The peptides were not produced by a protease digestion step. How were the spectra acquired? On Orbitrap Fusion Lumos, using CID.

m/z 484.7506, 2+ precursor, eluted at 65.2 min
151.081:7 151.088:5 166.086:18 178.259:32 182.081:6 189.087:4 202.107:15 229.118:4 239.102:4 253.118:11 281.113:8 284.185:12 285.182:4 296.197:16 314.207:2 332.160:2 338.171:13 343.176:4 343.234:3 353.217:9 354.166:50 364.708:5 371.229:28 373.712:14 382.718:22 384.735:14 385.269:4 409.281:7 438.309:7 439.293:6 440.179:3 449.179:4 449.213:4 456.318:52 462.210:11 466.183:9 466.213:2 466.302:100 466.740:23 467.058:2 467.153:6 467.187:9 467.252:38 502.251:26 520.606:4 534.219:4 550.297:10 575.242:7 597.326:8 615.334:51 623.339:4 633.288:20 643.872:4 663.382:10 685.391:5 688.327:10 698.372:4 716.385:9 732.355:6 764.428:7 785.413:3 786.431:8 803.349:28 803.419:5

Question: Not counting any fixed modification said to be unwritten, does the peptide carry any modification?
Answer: No, none.

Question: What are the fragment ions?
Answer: 166.086 (y1), 253.118 (y2), 354.166 (y3), 467.252 (y4), 229.118 (b2), 502.251 (b5), 615.334 (b6), 716.385 (b7), 803.419 (b8), 597.326 (b6-18), 698.372 (b7-18), 296.197 (internal VLT-18), 314.207 (internal VLT)

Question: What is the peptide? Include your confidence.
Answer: VESSVLTSF, very high
Probable co-eluting peptide: AEFDAVVGY (2+), giving 182.081 (y1), 239.102 (y2), 338.171 (y3), 534.219 (b5), 633.288 (b6), 732.355 (b7)